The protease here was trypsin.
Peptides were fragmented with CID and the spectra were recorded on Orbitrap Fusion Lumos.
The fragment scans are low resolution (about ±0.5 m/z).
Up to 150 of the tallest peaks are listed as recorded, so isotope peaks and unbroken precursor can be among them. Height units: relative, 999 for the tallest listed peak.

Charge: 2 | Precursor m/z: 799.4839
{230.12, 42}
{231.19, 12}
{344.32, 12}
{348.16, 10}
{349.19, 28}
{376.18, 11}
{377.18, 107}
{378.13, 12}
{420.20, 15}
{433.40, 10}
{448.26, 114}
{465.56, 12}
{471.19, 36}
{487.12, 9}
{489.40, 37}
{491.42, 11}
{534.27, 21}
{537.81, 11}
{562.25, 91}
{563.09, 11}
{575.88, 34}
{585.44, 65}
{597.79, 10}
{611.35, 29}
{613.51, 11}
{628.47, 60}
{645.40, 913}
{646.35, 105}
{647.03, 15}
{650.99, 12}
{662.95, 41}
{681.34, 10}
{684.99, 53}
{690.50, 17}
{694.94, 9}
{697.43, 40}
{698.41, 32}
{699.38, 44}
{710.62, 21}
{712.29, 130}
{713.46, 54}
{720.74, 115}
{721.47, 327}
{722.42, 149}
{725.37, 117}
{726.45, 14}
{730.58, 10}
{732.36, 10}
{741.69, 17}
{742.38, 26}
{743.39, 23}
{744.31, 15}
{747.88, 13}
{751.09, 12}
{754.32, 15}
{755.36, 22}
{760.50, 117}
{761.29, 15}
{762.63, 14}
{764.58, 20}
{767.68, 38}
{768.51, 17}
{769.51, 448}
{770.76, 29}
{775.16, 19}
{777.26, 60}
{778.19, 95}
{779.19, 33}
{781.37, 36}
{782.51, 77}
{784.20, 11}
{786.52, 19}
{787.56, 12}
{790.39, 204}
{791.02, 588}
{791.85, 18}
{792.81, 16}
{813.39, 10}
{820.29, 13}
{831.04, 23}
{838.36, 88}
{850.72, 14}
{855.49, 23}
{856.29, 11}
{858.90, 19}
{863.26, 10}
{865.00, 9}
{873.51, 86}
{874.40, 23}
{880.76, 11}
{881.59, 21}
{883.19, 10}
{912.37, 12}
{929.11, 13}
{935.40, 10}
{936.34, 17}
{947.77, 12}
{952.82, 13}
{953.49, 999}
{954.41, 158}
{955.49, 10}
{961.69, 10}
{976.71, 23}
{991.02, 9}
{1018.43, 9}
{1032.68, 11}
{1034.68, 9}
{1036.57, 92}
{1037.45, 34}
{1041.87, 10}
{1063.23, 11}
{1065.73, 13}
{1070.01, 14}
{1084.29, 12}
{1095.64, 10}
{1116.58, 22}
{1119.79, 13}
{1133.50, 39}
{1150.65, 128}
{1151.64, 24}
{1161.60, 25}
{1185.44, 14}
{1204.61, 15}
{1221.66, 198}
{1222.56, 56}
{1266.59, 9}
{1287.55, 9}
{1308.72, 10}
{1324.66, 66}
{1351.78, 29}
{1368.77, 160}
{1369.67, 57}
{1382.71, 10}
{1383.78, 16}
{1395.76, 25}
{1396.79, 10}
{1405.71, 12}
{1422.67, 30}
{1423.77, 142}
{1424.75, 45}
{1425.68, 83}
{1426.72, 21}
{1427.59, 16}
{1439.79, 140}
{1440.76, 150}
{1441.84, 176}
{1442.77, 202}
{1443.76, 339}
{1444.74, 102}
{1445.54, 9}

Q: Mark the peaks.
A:
* 349.19 = a1
* 377.18 = b1
* 378.13 = b1 isotope
* 448.26 = b2
* 534.27 = a3
* 562.25 = b3
* 563.09 = b3 isotope
* 575.88 = y7++
* 611.35 = y8++
* 697.43 = a4
* 725.37 = b4
* 726.45 = b4 isotope
* 742.38 = y4-H2O
* 760.50 = y4
* 790.39 = precursor-H2O++
* 838.36 = b5
* 855.49 = y5-H2O
* 873.51 = y5
* 874.40 = y5 isotope
* 1036.57 = y6
* 1037.45 = y6 isotope
* 1150.65 = y7
* 1151.64 = y7 isotope
* 1221.66 = y8
* 1222.56 = y8 isotope
* 1324.66 = b7
* 1395.76 = a8
* 1423.77 = b8
* 1424.75 = b8 isotope

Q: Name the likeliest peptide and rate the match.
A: [TMT6plex]-FANYIEK[TMT6plex]VR 99%